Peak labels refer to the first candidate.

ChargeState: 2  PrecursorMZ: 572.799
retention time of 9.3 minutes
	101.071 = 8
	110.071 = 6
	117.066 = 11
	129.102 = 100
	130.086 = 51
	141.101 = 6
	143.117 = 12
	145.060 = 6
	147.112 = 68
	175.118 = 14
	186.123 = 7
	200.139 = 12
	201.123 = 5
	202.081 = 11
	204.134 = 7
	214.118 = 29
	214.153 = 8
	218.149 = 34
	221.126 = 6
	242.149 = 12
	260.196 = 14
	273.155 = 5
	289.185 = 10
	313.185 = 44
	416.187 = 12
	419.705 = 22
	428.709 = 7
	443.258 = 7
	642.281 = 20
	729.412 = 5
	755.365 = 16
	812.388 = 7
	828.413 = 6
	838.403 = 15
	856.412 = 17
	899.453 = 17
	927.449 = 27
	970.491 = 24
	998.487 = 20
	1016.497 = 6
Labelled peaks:
* 147.112 = y1 +K
* 218.149 = y2 +A
* 289.185 = y3 +A
* 729.412 = y7
* 443.258 = y8^2 +R
* 145.060 = b1 +(+57.02)-S
* 416.187 = b3 +DR
* 642.281 = b5 +PE
* 755.365 = b6 +L
* 856.412 = b7 +T
* 428.709 = b7^2
* 927.449 = b8 +A
* 998.487 = b9 +A
* 129.102 = y1-H2O
* 130.086 = y1-NH3
* 200.139 = y2-H2O
* 201.123 = y2-NH3
* 838.403 = b7-H2O
* 419.705 = b7-H2O^2
* 117.066 = a1
* 828.413 = a7
* 899.453 = a8
* 970.491 = a9
Putative peptide: (+57.02)-SDRPELTAAK (medium, 80%) or SD(+57.02)RPELTAAK (very low, 5%)
The fragments leave the site open.
Precursor neutral mass: 1143.583 Da

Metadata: Protein cleavage by trypsin. Mass spectrometer Q Exactive HF, fragmentation HCD.